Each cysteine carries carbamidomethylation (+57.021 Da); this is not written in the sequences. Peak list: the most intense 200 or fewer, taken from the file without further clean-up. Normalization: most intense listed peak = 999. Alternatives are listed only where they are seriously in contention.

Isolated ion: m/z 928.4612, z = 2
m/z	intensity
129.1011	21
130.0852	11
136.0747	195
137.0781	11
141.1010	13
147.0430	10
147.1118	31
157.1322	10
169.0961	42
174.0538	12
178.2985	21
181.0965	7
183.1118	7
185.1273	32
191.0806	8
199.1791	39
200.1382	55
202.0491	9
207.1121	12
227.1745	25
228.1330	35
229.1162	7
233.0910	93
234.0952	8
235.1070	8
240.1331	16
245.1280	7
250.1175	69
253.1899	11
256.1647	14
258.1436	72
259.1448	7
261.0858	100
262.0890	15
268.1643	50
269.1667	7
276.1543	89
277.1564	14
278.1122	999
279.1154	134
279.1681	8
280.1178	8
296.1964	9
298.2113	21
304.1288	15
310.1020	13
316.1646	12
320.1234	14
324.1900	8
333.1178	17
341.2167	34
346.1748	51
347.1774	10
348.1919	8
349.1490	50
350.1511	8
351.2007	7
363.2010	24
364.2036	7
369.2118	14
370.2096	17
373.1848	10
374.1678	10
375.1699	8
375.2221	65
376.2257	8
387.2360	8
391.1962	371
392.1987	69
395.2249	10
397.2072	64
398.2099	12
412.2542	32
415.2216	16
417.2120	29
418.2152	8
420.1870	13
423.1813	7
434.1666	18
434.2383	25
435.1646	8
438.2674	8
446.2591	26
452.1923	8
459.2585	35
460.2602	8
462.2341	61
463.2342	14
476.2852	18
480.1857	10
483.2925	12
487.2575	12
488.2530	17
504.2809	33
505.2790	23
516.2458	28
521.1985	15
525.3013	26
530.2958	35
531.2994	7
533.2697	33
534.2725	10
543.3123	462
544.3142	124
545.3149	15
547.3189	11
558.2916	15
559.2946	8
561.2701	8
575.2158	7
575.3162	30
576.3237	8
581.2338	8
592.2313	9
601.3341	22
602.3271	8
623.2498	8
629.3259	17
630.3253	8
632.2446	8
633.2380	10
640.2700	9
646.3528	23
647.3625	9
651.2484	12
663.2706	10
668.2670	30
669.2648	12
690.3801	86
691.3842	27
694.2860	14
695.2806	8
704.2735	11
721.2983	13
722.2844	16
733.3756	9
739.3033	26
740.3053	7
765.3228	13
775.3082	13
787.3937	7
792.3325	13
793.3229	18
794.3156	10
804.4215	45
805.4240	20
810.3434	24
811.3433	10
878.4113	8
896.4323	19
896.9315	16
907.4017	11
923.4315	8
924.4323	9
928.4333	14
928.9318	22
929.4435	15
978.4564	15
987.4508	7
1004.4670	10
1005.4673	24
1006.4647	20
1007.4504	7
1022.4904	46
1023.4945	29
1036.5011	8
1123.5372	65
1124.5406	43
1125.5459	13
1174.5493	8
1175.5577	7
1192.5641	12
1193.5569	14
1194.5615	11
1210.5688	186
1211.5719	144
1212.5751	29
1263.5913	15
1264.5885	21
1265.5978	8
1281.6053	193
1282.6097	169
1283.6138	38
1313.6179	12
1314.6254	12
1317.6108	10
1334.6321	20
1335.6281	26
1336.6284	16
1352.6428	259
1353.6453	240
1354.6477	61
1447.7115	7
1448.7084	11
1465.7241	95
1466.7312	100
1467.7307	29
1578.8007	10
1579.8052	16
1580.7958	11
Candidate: YNIIAASTW(+31.99)NFPAVEK
Est. probability: 90%
Precursor mass error: -4.0 ppm
Share of listed intensity explained: 80%
Bonds covered: 14 of 15
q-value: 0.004
Precursor neutral mass: 1854.908 Da
What each peak is:
147.1118 y1+
276.1543 y2+
375.2221 y3+
446.2591 y4+
543.3123 y5+
690.3801 y6+
804.4215 y7+
1022.4904 y8+
1123.5372 y9+
1210.5688 y10+
1281.6053 y11+
1352.6428 y12+
1465.7241 y13+
1578.8007 y14+
278.1122 b2+
391.1962 b3+
504.2809 b4+
575.3162 b5+
646.3528 b6+
1313.6179 b11+
129.1011 y1-H2O+
130.0852 y1-NH3+
258.1436 y2-H2O+
525.3013 y5-H2O+
787.3937 y7-NH3+
1005.4673 y8-NH3+
1192.5641 y10-H2O+
1263.5913 y11-H2O+
1264.5885 y11-NH3+
1334.6321 y12-H2O+
1335.6281 y12-NH3+
1447.7115 y13-H2O+
1448.7084 y13-NH3+
261.0858 b2-NH3+
373.1848 b3-H2O+
374.1678 b3-NH3+
487.2575 b4-NH3+
558.2916 b5-NH3+
629.3259 b6-NH3+
250.1175 a2+
363.2010 a3+
476.2852 a4+
547.3189 a5+
141.1010 internal PA-CO
157.1322 internal IA-CO
169.0961 internal PA
185.1273 internal IA
199.1791 internal II-CO
200.1382 internal NI-CO
227.1745 internal II
228.1330 internal NI
229.1162 internal VE
245.1280 internal FP
256.1647 internal IAA
268.1643 internal PAV
298.2113 internal IIA
316.1646 internal FPA
320.1234 internal TW(+31.99)
333.1178 internal W(+31.99)N
341.2167 internal NII
397.2072 internal PAVE
412.2542 internal NIIA
434.1666 internal TW(+31.99)N
480.1857 internal W(+31.99)NF
521.1985 internal STW(+31.99)N
581.2338 internal TW(+31.99)NF
136.0747 immonium Y
137.0781 immonium Y iso1
259.1448 y2-H2O+ iso1
262.0890 b2-NH3+ iso1
269.1667 internal PAV iso1
277.1564 y2+ iso1
279.1154 b2+ iso1
280.1178 b2+ iso2
364.2036 a3+ iso1
376.2257 y3+ iso1
392.1987 b3+ iso1
398.2099 internal PAVE iso1
544.3142 y5+ iso1
545.3149 y5+ iso2
559.2946 b5-NH3+ iso1
576.3237 b5+ iso1
630.3253 b6-NH3+ iso1
691.3842 y6+ iso1
805.4240 y7+ iso1
1006.4647 y8-NH3+ iso1
1023.4945 y8+ iso1
1124.5406 y9+ iso1
1125.5459 y9+ iso2
1211.5719 y10+ iso1
1212.5751 y10+ iso2
1265.5978 y11-NH3+ iso1
1282.6097 y11+ iso1
1283.6138 y11+ iso2
1314.6254 b11+ iso1
1336.6284 y12-NH3+ iso1
1353.6453 y12+ iso1
1354.6477 y12+ iso2
1466.7312 y13+ iso1
1467.7307 y13+ iso2
1579.8052 y14+ iso1
1580.7958 y14+ iso2

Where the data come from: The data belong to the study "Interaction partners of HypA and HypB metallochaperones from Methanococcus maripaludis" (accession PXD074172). Species: Methanococcus maripaludis. Protease: trypsin. Data were collected on Orbitrap Fusion Lumos.